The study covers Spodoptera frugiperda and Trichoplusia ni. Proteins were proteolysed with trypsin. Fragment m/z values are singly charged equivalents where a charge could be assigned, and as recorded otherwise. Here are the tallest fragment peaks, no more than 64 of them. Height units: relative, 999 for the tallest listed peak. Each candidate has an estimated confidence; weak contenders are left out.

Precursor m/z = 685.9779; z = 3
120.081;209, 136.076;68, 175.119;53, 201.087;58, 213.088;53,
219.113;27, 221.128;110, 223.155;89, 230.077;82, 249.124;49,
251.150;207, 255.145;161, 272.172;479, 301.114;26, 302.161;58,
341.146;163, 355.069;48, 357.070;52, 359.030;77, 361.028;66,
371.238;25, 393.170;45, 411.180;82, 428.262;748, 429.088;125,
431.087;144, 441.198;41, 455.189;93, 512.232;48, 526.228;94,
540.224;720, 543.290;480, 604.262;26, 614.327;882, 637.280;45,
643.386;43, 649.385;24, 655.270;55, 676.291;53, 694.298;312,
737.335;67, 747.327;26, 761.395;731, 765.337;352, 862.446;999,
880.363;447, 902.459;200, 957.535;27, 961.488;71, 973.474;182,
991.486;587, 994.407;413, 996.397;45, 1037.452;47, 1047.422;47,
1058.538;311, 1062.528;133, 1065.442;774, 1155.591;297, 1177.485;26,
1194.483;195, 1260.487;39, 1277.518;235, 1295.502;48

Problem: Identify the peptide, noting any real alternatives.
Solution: HLC[Carbamidomethyl]EPGADNAETFADGVPR [99%]

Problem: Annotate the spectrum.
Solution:
  175.119 y1
  272.172 y2
  371.238 y3
  428.262 y4
  543.290 y5
  614.327 y6
  761.395 y7
  862.446 y8
  991.486 y9
  1062.528 y10
  251.150 b2
  411.180 b3
  540.224 b4
  637.280 b5
  694.298 b6
  765.337 b7
  880.363 b8
  994.407 b9
  1065.442 b10
  1194.483 b11
  255.145 y2-17
  973.474 y9-18
  393.170 b3-18
  676.291 b6-18
  747.327 b7-18
  1277.518 b12-18
  223.155 a2
  512.232 a4
  1037.452 a10
  201.087 int. AE
  219.113 int. FA
  221.128 int. TF-28
  230.077 int. DN
  249.124 int. TF
  301.114 int. ADN
  341.146 int. PGAD
  455.189 int. PGADN
  526.228 int. PGADNA
  120.081 immonium F